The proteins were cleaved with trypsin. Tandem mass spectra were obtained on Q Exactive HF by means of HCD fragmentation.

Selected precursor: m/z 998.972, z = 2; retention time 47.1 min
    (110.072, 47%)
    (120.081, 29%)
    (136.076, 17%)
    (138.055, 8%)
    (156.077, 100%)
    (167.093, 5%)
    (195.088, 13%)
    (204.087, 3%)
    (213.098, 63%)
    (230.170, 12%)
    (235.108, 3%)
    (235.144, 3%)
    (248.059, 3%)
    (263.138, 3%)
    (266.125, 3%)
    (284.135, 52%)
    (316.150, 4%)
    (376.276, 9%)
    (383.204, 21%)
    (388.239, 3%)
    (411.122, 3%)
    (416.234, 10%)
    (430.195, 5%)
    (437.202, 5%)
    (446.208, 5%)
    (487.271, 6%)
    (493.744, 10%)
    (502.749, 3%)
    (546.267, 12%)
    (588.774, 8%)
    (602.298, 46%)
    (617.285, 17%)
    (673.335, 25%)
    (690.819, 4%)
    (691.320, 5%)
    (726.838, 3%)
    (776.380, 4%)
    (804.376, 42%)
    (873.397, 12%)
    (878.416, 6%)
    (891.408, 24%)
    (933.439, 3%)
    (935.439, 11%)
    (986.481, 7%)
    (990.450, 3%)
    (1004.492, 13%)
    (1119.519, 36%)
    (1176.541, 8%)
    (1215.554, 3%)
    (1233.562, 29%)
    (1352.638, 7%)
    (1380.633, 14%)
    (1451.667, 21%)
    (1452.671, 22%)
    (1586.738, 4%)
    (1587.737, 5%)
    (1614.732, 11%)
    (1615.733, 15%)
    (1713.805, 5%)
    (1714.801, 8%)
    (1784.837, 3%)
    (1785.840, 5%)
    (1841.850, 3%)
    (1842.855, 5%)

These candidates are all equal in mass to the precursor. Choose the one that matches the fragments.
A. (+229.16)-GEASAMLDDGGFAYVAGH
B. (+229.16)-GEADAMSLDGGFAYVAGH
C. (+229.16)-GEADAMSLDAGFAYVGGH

B, (+229.16)-GEADAMSLDGGFAYVAGH.

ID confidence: firm
Fragment matches:
y1: 156.077
y2: 213.098
y3: 284.135
Imm-H: 110.072
b4: 602.298
b6: 804.376
b9: 1119.519
b11: 1233.562
Imm-F: 120.081
b5: 673.335
b7: 891.408
b13 iso1: 1452.671
b13: 1451.667
y4: 383.204
Imm-Y: 136.076
b14 iso1: 1615.733
b12: 1380.633
y2-H2O: 195.088
b8: 1004.492
whole tag: 230.170
y5: 546.267
b7-H2O: 873.397
b14: 1614.732
b2: 416.234
b15 iso1: 1714.801
b10: 1176.541
a12: 1352.638
b8-H2O: 986.481
b3: 487.271
y9: 878.416
b17 iso1: 1842.855
b16 iso1: 1785.840
b15: 1713.805
a14 iso1: 1587.737
internal-SLD: 316.150
a6: 776.380
a14: 1586.738
internal-AY: 235.108
internal-YV-CO: 235.144
a2: 388.239
y3-H2O: 266.125
b16: 1784.837
b11-H2O: 1215.554
internal-YV: 263.138
b17: 1841.850
precursor-NH3(2+): 990.450